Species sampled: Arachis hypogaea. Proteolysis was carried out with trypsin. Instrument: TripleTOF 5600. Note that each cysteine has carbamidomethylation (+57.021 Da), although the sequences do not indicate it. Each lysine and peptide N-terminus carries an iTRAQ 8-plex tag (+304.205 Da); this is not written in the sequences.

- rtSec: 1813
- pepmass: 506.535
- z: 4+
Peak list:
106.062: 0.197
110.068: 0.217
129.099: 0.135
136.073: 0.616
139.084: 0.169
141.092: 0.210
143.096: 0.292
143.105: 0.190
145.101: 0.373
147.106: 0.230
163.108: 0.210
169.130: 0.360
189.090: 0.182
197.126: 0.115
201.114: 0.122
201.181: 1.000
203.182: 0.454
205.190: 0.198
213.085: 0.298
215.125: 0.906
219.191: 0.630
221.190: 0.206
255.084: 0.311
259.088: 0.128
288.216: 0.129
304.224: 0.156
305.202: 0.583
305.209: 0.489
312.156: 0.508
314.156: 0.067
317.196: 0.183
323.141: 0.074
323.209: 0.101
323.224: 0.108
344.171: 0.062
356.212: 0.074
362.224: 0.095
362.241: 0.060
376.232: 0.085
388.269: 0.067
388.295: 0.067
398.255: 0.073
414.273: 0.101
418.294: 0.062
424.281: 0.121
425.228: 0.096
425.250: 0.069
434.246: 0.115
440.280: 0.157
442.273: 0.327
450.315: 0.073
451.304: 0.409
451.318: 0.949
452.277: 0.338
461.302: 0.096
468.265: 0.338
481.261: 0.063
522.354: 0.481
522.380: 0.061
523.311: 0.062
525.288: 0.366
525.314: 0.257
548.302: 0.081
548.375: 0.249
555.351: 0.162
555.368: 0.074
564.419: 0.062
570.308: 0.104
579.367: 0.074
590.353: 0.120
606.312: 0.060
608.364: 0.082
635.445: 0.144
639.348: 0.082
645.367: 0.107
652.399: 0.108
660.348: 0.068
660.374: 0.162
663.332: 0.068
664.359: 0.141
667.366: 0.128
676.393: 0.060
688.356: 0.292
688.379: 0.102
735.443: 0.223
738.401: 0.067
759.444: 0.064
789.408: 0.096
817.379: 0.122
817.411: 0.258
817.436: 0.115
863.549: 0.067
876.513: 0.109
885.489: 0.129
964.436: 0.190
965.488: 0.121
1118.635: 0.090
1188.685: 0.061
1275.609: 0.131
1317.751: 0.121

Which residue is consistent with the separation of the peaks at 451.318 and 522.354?
The gap is 71.036, which matches alanine (A), residue mass 71.037.

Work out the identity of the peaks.
451.318 y1 +K, 522.354 y2 +A, 635.445 y3 +L, 863.549 y5 +DI, 525.288 b2 +YG, 688.356 b3 +Y, 817.411 b4 +E, 964.436 b5 +M[Oxidation], 1275.609 b8 +PVD, 1188.685 y8-H2O, 1317.751 y9-H2O, 440.280 a1, 660.374 a3, 789.408 a4, 312.156 internal-PVD, 136.073 Imm-Y

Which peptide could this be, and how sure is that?
YGYEM[Oxidation]PVDILAK 99%

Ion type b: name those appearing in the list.
b2, b3, b4, b5 and b8.